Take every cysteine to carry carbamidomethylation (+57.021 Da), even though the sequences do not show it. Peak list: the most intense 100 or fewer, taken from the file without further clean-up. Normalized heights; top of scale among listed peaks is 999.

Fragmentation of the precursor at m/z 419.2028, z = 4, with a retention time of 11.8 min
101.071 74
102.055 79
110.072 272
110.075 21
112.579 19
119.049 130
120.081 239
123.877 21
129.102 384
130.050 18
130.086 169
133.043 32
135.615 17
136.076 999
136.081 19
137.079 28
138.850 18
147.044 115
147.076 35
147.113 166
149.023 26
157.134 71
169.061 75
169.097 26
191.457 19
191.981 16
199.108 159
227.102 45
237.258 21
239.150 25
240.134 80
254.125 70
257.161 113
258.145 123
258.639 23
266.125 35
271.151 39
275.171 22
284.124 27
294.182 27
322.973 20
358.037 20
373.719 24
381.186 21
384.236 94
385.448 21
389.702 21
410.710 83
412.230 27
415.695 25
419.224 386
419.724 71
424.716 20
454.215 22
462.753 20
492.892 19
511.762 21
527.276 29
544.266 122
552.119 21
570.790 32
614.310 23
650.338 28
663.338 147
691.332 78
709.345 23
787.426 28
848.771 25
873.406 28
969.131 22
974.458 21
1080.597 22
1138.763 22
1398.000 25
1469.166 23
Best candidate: YPEGSSEERQVHQK [firm]
Formula: C70H108N22O26
Mass error: +0.9 ppm
Share of listed intensity explained: 48%
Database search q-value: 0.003
Source protein: Protein-glutamine gamma-glutamyltransferase E (Tgm3, Q08189)
Species: Mus musculus
Precursor neutral mass: 1672.782 Da
Residues whose order the peaks leave open: Y1-G4, E8-V11
Peak identities: y_1 at 147.113; y_2 at 275.171; y_3 at 412.230; y_7^2+ at 462.753; y_8^2+ at 527.276; y_9^2+ at 570.790; y_10^2+ at 614.310; y_1-H2O at 129.102; y_1-NH3 at 130.086; y_2-H2O at 257.161; y_2-NH3 at 258.145; internal PEG at 284.124; internal RQV at 384.236; Imm-Q at 101.071; Imm-E at 102.055; Imm-H at 110.072; Imm-Y at 136.076; Imm-Y iso1 at 137.079

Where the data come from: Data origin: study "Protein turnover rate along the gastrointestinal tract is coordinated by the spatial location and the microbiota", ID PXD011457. The sample was obtained from Mus musculus. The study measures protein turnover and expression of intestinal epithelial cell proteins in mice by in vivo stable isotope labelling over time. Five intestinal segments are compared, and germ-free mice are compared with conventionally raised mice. Experimental condition: treatment: germ-free. Proteins were subjected to digestion with trypsin. MS/MS fragmentation: HCD.